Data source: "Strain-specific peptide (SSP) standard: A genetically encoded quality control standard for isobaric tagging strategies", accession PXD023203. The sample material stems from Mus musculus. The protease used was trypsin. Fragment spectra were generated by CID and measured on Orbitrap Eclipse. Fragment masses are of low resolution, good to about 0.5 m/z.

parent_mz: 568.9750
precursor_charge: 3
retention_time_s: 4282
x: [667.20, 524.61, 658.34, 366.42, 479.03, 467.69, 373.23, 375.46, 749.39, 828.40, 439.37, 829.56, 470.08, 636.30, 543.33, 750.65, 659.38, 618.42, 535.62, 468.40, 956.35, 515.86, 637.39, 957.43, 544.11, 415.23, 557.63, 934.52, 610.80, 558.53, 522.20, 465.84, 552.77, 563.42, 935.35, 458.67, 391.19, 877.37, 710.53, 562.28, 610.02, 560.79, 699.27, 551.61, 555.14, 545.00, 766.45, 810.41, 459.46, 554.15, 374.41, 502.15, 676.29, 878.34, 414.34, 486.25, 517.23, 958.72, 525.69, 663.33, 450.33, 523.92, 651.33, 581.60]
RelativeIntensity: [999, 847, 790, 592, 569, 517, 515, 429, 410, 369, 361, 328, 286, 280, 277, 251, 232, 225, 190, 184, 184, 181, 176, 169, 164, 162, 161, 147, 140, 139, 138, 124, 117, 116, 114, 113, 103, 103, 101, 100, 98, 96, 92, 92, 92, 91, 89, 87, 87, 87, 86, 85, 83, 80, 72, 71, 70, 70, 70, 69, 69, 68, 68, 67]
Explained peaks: -
Possible identities: unidentified
Observed mass: 1703.903 Da